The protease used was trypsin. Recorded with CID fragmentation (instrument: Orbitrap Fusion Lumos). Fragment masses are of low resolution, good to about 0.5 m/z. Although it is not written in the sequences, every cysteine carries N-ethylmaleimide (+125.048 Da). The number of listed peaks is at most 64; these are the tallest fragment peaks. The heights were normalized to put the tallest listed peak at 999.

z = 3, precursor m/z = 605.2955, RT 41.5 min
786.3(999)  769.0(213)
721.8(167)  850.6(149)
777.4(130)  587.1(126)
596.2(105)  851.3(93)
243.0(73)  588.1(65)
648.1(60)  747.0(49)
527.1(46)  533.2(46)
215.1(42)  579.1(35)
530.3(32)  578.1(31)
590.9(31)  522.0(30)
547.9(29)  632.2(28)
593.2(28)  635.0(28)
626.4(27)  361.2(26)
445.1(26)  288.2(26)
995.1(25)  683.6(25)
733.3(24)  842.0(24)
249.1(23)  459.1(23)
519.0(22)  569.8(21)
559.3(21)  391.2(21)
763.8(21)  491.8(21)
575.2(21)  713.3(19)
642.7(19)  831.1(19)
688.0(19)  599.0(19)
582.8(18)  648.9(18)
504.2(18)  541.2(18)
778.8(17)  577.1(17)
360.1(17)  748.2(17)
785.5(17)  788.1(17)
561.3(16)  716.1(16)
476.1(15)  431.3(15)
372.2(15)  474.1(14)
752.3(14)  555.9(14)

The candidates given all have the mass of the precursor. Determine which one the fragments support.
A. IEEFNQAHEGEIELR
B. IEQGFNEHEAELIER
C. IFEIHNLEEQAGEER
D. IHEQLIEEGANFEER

Answer: A
Matches among the b and y ions: 16 for A, 7 for B, 7 for C and 3 for D.

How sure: 0.99
Peaks accounted for: 288.2 -> y2, 530.3 -> y4, 491.8 -> y8++, 721.8 -> y12++, 786.3 -> y13++, 850.6 -> y14++, 243.0 -> b2, 763.8 -> b13++, 777.4 -> y13-H2O++, 215.1 -> a2